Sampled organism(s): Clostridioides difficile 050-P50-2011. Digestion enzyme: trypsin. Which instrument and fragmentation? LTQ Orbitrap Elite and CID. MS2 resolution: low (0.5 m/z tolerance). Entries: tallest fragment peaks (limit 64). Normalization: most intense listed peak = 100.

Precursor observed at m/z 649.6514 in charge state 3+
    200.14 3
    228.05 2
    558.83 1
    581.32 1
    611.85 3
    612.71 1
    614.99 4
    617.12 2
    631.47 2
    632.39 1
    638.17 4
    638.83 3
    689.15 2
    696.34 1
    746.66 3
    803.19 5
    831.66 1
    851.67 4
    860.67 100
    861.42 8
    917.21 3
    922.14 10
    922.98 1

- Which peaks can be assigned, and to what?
  581.32 -> y5, 696.34 -> y6 +D, 689.15 -> y11 2+, 746.66 -> y12 2+ +D, 803.19 -> y13 2+ +L, 860.67 -> y14 2+ +D, 917.21 -> y15 2+ +I, 611.85 -> y15 3+, 851.67 -> y14-H2O 2+, 200.14 -> a2

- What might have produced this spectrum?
  1. NIDLDFIKEYDDFATK | 0.99

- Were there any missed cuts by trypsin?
  Uncut after K8; total 1.

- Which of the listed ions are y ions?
  y5, y6, y11, y12, y13, y14 and y15.

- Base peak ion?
  m/z 860.67: y14 2+, the last 14 residues (DLDFIKEYDDFATK), charge 2+.

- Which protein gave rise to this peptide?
  non-specific serine/threonine protein kinase (pknB, A0A9P3WRT1), residues 273 to 288 (shared; other genes: 3).